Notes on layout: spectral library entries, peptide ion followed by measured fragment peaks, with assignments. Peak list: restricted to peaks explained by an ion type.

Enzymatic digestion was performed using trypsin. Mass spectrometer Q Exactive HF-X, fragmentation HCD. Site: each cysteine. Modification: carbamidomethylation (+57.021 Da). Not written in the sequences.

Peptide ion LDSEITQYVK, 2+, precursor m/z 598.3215
- 1082.552 : 57 y9
- 967.522 : 100 y8
- 880.489 : 22 y7
- 751.445 : 78 y6
- 638.359 : 87 y5
- 537.310 : 29 y4
- 427.188 : 24 b4-H2O
- 409.250 : 30 y3
- 376.225 : 33 y6++
- 343.202 : 29 internal ITQ
- 229.121 : 91 b2
- 201.126 : 76 a2
- 147.115 : 67 y1
- 130.088 : 27 y1-NH3
- 129.104 : 41 y1-H2O
- 101.072 : 31 immonium Q
Reliability: almost certain, 99%

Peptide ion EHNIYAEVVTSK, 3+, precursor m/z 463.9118
- 733.419 : 17 y7
- 662.381 : 18 y6
- 533.336 : 23 y5
- 494.242 : 38 b4
- 434.268 : 31 y4
- 381.157 : 38 b3
- 335.197 : 46 y3
- 267.112 : 22 b2
- 234.148 : 29 y2
- 147.115 : 35 y1
- 136.078 : 100 immonium Y
- 130.088 : 27 y1-NH3
- 129.104 : 34 y1-H2O
- 110.073 : 17 immonium H
- 102.057 : 19 a1
Reliability: almost certain, 99%